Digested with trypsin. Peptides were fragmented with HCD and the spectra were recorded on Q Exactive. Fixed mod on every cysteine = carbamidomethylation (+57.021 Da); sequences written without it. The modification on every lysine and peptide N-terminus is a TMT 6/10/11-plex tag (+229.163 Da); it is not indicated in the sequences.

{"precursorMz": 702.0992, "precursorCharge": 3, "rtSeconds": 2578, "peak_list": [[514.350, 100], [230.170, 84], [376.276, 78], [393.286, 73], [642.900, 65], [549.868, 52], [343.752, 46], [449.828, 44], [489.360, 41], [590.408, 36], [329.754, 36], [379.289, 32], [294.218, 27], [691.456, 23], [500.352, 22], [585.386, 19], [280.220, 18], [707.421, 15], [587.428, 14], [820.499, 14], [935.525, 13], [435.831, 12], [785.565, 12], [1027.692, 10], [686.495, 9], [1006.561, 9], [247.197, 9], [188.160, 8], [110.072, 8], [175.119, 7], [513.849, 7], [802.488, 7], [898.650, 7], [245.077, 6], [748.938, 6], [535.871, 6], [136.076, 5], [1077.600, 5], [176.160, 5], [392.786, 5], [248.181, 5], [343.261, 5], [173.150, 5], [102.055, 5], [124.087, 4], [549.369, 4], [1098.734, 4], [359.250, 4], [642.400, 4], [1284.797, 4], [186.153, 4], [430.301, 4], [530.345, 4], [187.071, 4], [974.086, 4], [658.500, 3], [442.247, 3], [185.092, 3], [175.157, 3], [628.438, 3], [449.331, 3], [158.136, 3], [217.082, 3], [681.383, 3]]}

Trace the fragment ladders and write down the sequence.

Since the precursor at m/z 702.0992 has charge 3+, its neutral mass is 2103.276 Da.

From the C-terminus, the y series, with water plus one proton (19.018) as its origin:
y1 376.276: +357.258 = K(+229.16)
y2 489.360: +113.084 = L/I
y3 590.408: +101.048 = T
y4 691.456: +101.048 = T
y5 820.499: +129.043 = E
y6 935.525: +115.026 = D
y7 1006.561: +71.036 = A
y8 1077.600: +71.039 = A
Between the last y ion and the whole peptide (MH+): 1026.68 = a gap, not read here

The b series goes from the N-terminus, and its starting value is a proton (1.007):
b1 587.428: +586.421 = K(+229.16) with the terminal +229.16
b2 686.495: +99.067 = V
b3 785.565: +99.070 = V
b4 898.650: +113.085 = L/I
b5 1027.692: +129.042 = E
b6 1098.734: +71.042 = A
b 1284.797: +186.063 = a gap (could be W, or A + D, or E + G, in either order)

So the match is KVVLEAADETTLK, and its mass works out to 2103.276 Da. The ladders do not distinguish L from I.

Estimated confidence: 99%
Identified fragments:
102.055 immonium E
187.071 int AD
217.082 int DE-CO
230.170 tag ion
245.077 int DE
294.218 b1 2+
343.752 b2 2+
359.250 y1-NH3
376.276 y1
393.286 b3 2+
449.828 b4 2+
489.360 y2
514.350 b5 2+
549.868 b6 2+
585.386 b7 2+
587.428 b1
590.408 y3
642.900 b8 2+
658.500 a2
686.495 b2
691.456 y4
707.421 b9 2+
748.938 b10-H2O 2+
785.565 b3
802.488 y5-H2O
820.499 y5
898.650 b4
935.525 y6
1006.561 y7
1027.692 b5
1077.600 y8
1098.734 b6
1284.797 b8